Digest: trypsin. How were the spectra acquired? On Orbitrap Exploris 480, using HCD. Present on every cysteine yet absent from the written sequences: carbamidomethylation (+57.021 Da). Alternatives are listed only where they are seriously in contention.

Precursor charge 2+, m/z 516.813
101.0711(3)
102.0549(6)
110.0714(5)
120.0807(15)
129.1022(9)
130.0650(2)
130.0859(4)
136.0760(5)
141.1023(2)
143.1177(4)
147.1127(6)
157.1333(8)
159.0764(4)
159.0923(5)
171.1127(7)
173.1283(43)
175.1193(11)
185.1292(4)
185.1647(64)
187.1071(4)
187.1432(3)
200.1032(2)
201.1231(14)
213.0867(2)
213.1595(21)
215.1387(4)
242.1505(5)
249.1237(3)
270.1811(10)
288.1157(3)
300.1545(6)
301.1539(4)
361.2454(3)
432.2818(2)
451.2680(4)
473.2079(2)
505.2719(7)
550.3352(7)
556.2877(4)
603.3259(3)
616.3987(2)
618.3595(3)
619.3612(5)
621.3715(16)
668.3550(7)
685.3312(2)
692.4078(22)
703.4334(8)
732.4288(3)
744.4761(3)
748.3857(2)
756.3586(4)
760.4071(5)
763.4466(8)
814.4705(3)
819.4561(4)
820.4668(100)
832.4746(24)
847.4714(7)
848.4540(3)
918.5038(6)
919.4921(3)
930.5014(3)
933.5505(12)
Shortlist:
1. VLGAAAVYLR, 99%
PTMs: none
Cleavages seen: 8 of 9
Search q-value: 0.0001
Protein: Endoribonuclease YbeY (ybeY, Q1MMB8)
Residues: 28-37
Organism: Rhizobium johnstonii
Measured neutral mass: 1031.611 Da
Fragment annotation: 820.47 is y8 | 185.16 is a2 | 692.41 is y6 | 213.16 is b2 | 621.37 is y5 | 933.55 is y9 | 175.12 is y1 | 270.18 is b3 | 763.45 is y7 | 171.11 is int(LG) | 550.34 is y4 | 136.08 is imm Y | 242.15 is int(LGA) | 451.27 is y3 | 143.12 is int(LG-CO) | 200.10 is int(GAA)